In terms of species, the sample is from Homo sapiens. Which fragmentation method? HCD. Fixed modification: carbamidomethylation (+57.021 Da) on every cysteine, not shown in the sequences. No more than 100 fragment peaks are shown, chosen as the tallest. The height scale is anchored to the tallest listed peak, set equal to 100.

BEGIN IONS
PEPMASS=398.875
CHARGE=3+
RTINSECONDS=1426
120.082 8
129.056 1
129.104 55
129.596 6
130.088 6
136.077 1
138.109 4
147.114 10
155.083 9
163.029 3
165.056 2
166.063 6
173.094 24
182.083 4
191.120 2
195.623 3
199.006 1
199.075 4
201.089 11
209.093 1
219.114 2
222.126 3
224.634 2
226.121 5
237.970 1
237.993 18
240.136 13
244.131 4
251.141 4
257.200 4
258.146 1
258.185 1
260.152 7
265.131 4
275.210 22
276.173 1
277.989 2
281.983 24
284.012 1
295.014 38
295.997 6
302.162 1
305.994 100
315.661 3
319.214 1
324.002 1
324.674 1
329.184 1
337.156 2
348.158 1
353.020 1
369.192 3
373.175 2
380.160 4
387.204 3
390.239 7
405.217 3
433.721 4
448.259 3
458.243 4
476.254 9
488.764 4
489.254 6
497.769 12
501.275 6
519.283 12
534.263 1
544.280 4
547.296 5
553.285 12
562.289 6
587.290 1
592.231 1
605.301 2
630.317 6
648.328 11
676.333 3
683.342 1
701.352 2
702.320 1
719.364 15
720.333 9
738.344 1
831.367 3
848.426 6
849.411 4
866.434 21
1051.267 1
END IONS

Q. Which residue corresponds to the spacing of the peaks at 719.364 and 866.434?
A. With a residue mass of 147.068, phenylalanine (F) matches the gap of 147.070.

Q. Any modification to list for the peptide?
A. No, there is none to report.

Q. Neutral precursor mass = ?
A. The expression (m/z − 1.00728) × 3 evaluates to 1193.603 Da.

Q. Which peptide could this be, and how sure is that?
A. AEKFAEEDKK, probability 0.99

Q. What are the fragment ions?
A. 120.082 [imm(F)], 129.104 [y1-H2O], 129.596 [y2-NH3++], 130.088 [y1-NH3], 138.109 [y2++], 147.114 [y1], 173.094 [a2], 191.120 [FA-CO internal], 195.623 [y3++], 201.089 [b2], 219.114 [FA internal], 240.136 [EK-H2O internal], 244.131 [DK internal], 251.141 [y4-H2O++], 257.200 [y2-H2O], 258.146 [EK internal], 258.185 [y2-NH3], 275.210 [y2], 276.173 [KF internal], 315.661 [y5-H2O++], 329.184 [b3], 348.158 [FAE internal], 373.175 [EDK internal], 387.204 [EKF-H2O internal], 390.239 [y3], 405.217 [EKF internal], 433.721 [y7++], 448.259 [a4], 458.243 [b4-H2O], 476.254 [b4], 488.764 [y8-H2O++], 489.254 [y8-NH3++], 497.769 [y8++], 501.275 [y4-H2O], 519.283 [y4], 547.296 [b5], 553.285 [y9-H2O++], 562.289 [y9++], 630.317 [y5-H2O], 648.328 [y5], 676.333 [b6], 701.352 [y6-H2O], 719.364 [y6], 848.426 [y7-H2O], 849.411 [y7-NH3], 866.434 [y7]

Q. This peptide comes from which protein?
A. Endoplasmic reticulum chaperone BiP (HSPA5, P11021), residues 545 to 554.